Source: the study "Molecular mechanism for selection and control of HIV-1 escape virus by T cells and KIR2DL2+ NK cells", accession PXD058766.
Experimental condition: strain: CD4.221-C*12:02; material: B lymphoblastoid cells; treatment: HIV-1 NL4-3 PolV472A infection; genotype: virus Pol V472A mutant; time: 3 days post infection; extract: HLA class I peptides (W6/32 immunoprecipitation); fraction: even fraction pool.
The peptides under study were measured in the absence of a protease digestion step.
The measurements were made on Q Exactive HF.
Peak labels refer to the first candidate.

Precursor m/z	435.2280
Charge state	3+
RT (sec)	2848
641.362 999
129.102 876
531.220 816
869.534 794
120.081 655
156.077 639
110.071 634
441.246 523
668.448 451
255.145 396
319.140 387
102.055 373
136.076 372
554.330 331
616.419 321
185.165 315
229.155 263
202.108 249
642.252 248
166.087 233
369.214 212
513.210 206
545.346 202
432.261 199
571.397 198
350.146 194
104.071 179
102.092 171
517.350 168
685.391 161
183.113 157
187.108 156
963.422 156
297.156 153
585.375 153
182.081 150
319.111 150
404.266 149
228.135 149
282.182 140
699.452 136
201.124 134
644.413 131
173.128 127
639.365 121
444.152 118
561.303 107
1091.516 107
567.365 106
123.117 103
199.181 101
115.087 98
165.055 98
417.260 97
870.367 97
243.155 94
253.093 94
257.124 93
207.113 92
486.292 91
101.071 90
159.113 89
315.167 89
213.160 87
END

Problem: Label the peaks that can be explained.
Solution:
- y1 +Y, 182.08
- y2 +H, 319.14
- y4 +PD, 531.22
- y8, 963.42
- y9 +K, 1091.52
- b2 +VI, 213.16
- b5 +KGF, 545.35
- b6 +V, 644.41
- y4-H2O, 513.21
- y5-H2O, 642.25
- a2, 185.17
- a5, 517.35
- a6, 616.42
- internal PDH, 350.15
- internal KGFV, 432.26
- immonium E, 102.06
- immonium H, 110.07
- immonium F, 120.08
- immonium Y, 136.08

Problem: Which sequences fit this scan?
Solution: VIKGFVEPDHY 99%

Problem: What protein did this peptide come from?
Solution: Transferrin receptor protein 1 (TFRC, P02786, Homo sapiens), residues 392 to 402.

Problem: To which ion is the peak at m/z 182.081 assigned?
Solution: m/z: 182.081 | Ion: y1 | Description: the last residue (Y), charge 1+

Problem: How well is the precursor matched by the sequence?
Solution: Since the calculated m/z is 435.2276, the error works out to +1.0 ppm.

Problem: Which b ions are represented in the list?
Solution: b2, b5 and b6.